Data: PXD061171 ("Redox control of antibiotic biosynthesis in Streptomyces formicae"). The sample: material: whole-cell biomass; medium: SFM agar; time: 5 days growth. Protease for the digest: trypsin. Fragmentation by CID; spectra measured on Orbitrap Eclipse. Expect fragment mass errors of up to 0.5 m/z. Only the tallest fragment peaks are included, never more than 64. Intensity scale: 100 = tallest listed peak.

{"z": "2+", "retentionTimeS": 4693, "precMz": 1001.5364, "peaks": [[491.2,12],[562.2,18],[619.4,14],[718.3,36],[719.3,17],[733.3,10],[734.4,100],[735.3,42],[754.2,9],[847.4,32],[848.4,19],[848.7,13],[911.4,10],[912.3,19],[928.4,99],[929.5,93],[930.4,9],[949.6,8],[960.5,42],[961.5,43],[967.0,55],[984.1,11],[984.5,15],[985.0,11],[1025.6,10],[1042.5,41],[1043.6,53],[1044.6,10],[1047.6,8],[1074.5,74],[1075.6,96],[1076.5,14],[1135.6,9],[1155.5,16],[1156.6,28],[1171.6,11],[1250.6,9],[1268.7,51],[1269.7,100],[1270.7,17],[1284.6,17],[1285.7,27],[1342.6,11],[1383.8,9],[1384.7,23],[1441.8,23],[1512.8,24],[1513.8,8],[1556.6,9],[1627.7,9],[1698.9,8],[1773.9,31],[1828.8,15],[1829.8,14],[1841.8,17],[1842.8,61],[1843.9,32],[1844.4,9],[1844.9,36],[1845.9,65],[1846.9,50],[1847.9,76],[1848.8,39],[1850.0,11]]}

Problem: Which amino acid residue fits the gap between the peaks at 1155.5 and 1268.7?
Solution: The interval measures 113.2 and matches leucine or isoleucine (L/I), residue mass 113.1.

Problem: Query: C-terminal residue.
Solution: The residue is arginine (R).

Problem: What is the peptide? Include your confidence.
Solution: [TMTpro]-GEQDLLNPIGVNC[Carbamidomethyl]IR, probability 99%

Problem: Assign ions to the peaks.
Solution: {"b2+": 491.2, "y4+": 562.2, "b3+": 619.4, "y6+": 718.3, "y6+ 13C": 719.3, "b4+": 734.4, "b4+ 13C": 735.3, "b5+": 847.4, "b5+ 13C": 848.4, "y8-NH3+": 911.4, "y8+": 928.4, "b6+": 960.5, "y9-NH3+": 1025.6, "y9+": 1042.5, "b7+": 1074.5, "y10+": 1155.5, "b8+": 1171.6, "y11+": 1268.7, "b9+": 1284.6, "y12+": 1383.8}

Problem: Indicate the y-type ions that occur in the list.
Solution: y4, y6, y8, y9, y10, y11 and y12.

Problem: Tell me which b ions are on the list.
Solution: b2, b3, b4, b5, b6, b7, b8 and b9.